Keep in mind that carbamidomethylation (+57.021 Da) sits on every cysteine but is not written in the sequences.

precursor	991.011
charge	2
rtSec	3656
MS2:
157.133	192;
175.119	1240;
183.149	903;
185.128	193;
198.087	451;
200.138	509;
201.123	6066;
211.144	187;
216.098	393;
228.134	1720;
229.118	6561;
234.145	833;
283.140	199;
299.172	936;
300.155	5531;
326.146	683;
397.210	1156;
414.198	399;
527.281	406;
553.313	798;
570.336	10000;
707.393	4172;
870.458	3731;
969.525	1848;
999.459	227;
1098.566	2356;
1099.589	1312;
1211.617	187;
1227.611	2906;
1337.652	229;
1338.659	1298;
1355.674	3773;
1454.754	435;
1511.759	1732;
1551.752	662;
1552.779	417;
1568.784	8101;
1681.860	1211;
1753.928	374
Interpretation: N(+0.98)IAIGGVQEEVYHPNALR
ID confidence: high, 95%
Elemental formula: C87H137N25O28 | Matched intensity: 88% | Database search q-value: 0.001 | Source protein: Aquaporin TIP1-2 (TIP1-2, Q41963) | Location: 5-22 | Species: Arabidopsis thaliana | Neutral mass: 1980.007 Da | Order taken from the database: N1-I2, P14-L17
Annotation: {"y(5)": 570.336, "y(14)": 1568.784, "b(2)": 229.118, "a(2)": 201.123, "b(3)": 300.155, "y(6)": 707.393, "y(11)": 1355.674, "y(7)": 870.458, "y(10)": 1227.611, "y(9)": 1098.566, "y(8)": 969.525, "y(13)": 1511.759, "int VQ": 228.134, "y(1)": 175.119, "y(15)": 1681.860, "int NAL": 299.172, "y(5)-NH3": 553.313, "y(14)-NH3": 1551.752, "int VQ-CO": 200.138, "b(6)": 527.281, "int GVQE": 414.198, "y(11)-H2O": 1337.652, "int PNA": 283.140, "int IA": 185.128, "int IA-CO": 157.133}

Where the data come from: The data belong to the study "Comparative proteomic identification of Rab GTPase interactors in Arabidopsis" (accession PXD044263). Sample species: Arabidopsis thaliana. Experimental condition: strain: Col-0; material: roots; treatment: naphthyl acetic acid; dose: 5 µM; time: 3 days after treatment (17 days growth); medium: 0.3x Murashige and Skoog, 1% sucrose, liquid; extract: anti-GFP co-immunoprecipitation of crosslinked microsomes. Proteolysis: trypsin. The instrument was Q Exactive.